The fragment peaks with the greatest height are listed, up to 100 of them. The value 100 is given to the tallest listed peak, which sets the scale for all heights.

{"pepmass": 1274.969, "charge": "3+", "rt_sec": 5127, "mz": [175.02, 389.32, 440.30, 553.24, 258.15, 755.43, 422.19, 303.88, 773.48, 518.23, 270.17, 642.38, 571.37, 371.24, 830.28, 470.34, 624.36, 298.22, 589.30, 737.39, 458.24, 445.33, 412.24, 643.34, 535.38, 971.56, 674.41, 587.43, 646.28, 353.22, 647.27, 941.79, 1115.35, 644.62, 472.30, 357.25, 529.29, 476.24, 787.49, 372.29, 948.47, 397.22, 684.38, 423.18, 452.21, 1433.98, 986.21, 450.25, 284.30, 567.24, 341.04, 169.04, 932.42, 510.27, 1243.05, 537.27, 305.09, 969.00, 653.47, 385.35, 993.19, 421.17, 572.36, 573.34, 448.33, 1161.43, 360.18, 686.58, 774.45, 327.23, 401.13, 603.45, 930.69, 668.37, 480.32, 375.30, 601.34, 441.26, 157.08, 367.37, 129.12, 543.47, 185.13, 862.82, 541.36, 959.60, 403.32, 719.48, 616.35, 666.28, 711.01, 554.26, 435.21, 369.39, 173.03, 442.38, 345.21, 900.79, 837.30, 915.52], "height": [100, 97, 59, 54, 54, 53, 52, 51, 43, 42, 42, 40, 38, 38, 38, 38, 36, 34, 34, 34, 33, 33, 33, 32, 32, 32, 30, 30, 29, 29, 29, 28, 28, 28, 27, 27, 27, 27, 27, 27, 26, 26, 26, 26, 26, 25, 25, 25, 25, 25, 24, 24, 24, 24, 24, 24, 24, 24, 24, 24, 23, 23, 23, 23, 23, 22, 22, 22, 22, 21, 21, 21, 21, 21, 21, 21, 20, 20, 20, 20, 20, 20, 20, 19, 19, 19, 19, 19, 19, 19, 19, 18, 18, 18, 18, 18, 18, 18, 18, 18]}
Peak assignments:
mz,ion
175.02,y1 +R
450.25,y3 +FK
587.43,y4 +H
674.41,y5 +S
787.49,y6 +L
915.52,y7 +Q
1161.43,y19^2
1433.98,y24^2
389.32,b4
476.24,b5 +S
589.30,b6 +I
773.48,b8 +LA
993.19,b19^2
157.08,y1-18
258.15,b3-18
371.24,b4-18
571.37,b6-18
684.38,b7-18
755.43,b8-18
458.24,b5-18 or y7^2
774.45,b8+i
Sequence: TSSLSILAIAGVEPYQEKPGEEYMNEAQLSHFKR
Estimated confidence: strong
Also possible: none in contention
Modifications: none
Molecular formula: C169H264N44O55S
Explained intensity: 27%
Bond coverage: 13 of 33
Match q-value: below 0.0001
Order taken from the database: T1-L4, L7-A8, I9-A10, G11-Y15, Q16-P19, G20-A27, F32-K33

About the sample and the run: This sample is of Salmonella phage SPN3US origin. Digested with trypsin. The spectra were recorded on Orbitrap Fusion Lumos. Low-resolution MS/MS; allow 0.5 m/z on fragment masses.